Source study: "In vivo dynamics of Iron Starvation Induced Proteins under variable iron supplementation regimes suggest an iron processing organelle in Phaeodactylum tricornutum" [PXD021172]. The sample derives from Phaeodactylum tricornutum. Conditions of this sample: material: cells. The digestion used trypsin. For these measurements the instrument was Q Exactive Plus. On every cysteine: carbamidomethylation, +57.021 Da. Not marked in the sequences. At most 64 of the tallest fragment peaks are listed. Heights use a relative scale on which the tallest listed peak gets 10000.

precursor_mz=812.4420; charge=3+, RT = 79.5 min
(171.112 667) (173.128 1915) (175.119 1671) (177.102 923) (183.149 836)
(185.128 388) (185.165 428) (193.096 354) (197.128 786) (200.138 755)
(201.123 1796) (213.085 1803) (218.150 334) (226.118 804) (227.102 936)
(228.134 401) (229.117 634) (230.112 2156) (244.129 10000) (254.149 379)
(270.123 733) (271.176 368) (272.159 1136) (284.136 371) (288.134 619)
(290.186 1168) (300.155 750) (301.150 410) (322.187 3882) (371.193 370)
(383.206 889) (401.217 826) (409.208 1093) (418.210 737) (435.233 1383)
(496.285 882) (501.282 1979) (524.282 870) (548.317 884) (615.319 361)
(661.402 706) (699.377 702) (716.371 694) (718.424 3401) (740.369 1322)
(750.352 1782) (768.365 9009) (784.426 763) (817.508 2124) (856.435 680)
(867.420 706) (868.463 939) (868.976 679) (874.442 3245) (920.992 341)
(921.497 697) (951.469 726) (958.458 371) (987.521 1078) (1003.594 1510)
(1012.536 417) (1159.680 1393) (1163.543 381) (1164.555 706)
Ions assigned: y1+ at 175.119; y3+ at 435.233; y4+ at 548.317; y5+ at 661.402; y6+ at 718.424; y9+ at 1003.594; y11+ at 1159.680; b2+ at 201.123; b3+ at 272.159; y3-NH3+ at 418.210; b3-H2O+ at 254.149; a2+ at 173.128; internal-SGV-H2O at 226.118; internal-GGL at 228.134; internal-SGV at 244.129; internal-SGVG at 301.150
First choice: TVASSGVGGLYNGIGVSVVGIIPYR
Match confidence: 90%
Modifications: none; Molecular formula: C110H179N29O33; Calculated monoisotopic mass: 2434.3220 Da; Explained intensity: 35%; Bonds covered: 9 of 24; Protein's organism: Phaeodactylum tricornutum; Observed mass: 2434.304 Da